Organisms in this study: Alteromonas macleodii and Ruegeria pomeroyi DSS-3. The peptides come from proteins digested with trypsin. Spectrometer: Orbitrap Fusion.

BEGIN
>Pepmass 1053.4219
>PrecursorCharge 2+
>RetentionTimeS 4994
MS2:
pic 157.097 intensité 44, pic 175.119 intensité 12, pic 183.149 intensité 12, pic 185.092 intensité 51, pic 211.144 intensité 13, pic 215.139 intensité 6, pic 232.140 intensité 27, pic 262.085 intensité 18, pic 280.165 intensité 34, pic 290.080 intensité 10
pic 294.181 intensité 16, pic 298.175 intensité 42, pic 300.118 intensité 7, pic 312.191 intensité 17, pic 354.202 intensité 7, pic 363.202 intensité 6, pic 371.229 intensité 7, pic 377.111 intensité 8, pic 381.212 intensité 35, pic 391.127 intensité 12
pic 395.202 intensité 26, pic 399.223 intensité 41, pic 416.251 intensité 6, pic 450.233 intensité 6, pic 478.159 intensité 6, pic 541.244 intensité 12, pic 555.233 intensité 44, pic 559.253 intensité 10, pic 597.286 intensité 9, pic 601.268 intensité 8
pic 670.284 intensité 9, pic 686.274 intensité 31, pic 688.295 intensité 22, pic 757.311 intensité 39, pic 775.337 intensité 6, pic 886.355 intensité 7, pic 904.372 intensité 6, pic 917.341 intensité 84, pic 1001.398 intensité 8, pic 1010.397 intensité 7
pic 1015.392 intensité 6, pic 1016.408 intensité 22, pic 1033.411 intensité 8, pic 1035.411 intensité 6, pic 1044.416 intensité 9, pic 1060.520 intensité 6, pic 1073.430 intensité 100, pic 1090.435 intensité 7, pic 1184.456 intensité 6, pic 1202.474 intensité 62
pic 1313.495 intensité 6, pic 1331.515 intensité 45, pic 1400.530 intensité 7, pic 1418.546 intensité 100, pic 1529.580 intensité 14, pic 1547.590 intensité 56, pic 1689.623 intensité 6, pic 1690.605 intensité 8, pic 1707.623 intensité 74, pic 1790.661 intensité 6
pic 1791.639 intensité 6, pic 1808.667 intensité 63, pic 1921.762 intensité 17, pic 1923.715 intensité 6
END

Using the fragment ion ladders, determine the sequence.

Precursor neutral mass is 2104.829 Da (m/z 1053.4219, charge state 2+).

In the y series, reading runs from the C-terminus and begins at water plus a proton (19.018):
y1 175.119: +156.101 = R
y2 232.140: +57.021 = G
y3 395.202: +163.062 = Y
y4 555.233: +160.031 = C(+57.02)
y5 686.274: +131.041 = M
y6 757.311: +71.037 = A
y7 917.341: +160.030 = C(+57.02)
y8 1016.408: +99.067 = V
y9 1073.430: +57.022 = G
y10 1202.474: +129.044 = E
y11 1331.515: +129.041 = E
y12 1418.546: +87.031 = S
y13 1547.590: +129.044 = E
y14 1707.623: +160.033 = C(+57.02)
y15 1808.667: +101.044 = T
y16 1921.762: +113.095 = L/I
Gap from the last y ion to MH+: 184.07 = perhaps P + S (order unknown)

b ions, from the N-terminus, starting at a proton (1.007):
b2 185.092: +184.085 = perhaps P + S (order unknown)
b3 298.175: +113.083 = L/I
b4 399.223: +101.048 = T
b5 559.253: +160.030 = C(+57.02)
b6 688.295: +129.042 = E
b8 904.372: +216.077 = perhaps D + T, or E + S (order unknown)
b9 1033.411: +129.039 = E
b10 1090.435: +57.024 = G

So far the sequence reads <184.085>LTC[+57.0215]ESEEGVC[+57.0215]AMC[+57.0215]YGR, with masses in place of the unread parts. Mass does not tell L from I, so L stands for either.

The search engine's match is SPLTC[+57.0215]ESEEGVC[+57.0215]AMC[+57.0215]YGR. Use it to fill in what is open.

SP accounts for the 184.085 gap (calc. 184.085).
The whole peptide comes to 2104.832 Da, against 2104.829 measured.

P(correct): 0.99
Peak identities: 175.119 y1; 232.140 y2; 395.202 y3; 555.233 y4; 686.274 y5; 757.311 y6; 917.341 y7; 1016.408 y8; 1073.430 y9; 1202.474 y10; 1331.515 y11; 1418.546 y12; 1547.590 y13; 1707.623 y14; 1808.667 y15; 1921.762 y16; 185.092 b2; 298.175 b3; 399.223 b4; 559.253 b5; 688.295 b6; 904.372 b8; 1033.411 b9; 1090.435 b10; 1184.456 y10-H2O; 1313.495 y11-H2O; 1400.530 y12-H2O; 1529.580 y13-H2O; 1689.623 y14-H2O; 1690.605 y14-NH3; 1790.661 y15-H2O; 1791.639 y15-NH3; 1001.398 y17-NH3^2; 280.165 b3-H2O; 381.212 b4-H2O; 541.244 b5-H2O; 670.284 b6-H2O; 886.355 b8-H2O; 157.097 a2; 371.229 a4; 1044.416 p-H2O^2; 183.149 internal PL-CO; 211.144 internal PL; 215.139 internal LT; 262.085 internal TC[+57.0215]; 290.080 internal C[+57.0215]E; 294.181 internal PLT-H2O; 312.191 internal PLT; 377.111 internal C[+57.0215]ES; 391.127 internal TC[+57.0215]E; 478.159 internal TC[+57.0215]ES; 601.268 internal PLTC[+57.0215]E